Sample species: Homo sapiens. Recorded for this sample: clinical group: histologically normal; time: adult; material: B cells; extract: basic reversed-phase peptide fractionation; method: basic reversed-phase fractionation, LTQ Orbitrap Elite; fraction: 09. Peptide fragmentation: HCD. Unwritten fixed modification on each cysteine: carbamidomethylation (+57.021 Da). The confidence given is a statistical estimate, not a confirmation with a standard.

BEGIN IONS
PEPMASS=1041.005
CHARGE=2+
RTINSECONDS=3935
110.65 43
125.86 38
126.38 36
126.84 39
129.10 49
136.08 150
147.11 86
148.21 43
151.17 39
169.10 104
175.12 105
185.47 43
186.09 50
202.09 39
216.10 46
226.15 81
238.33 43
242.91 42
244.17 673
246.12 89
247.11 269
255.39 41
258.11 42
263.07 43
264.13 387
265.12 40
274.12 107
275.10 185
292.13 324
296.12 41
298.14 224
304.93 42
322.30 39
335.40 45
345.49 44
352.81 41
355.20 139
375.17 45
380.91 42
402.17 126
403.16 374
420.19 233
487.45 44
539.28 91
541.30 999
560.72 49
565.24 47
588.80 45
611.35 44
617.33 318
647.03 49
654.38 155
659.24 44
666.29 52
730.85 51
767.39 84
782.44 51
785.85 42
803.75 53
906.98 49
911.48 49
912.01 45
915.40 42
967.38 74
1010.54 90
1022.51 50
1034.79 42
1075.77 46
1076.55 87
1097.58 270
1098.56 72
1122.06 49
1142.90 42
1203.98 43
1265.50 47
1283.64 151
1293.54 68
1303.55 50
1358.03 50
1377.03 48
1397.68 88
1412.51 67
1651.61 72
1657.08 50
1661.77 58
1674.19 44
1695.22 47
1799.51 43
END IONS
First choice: QYQYTNWSVEQLPAEPK
Confidence in the match: secure, 99%
Close rivals: n/a
Mods: none
Theoretical neutral mass: 2079.9902 Da
Intensity explained: 64%
Bonds covered: 12 of 16
Taxon: Homo sapiens
Fragment ions: 147.11: y1, 244.17: y2, 541.30: y5, 654.38: y6, 782.44: y7, 911.48: y8, 1010.54: y9, 1097.58: y10, 1283.64: y11, 1397.68: y12, 292.13: b2, 420.19: b3, 129.10: y1-H2O, 226.15: y2-H2O, 355.20: y3-H2O, 274.12: b2-H2O, 275.10: b2-NH3, 402.17: b3-H2O, 403.16: b3-NH3, 565.24: b4-H2O, 666.29: b5-H2O, 967.38: b7-NH3, 264.13: a2, 169.10: int. PA, 216.10: int. TN, 247.11: int. YT-H2O, 258.11: int. EQ, 265.12: int. YT, 298.14: int. PAE, 136.08: Y immonium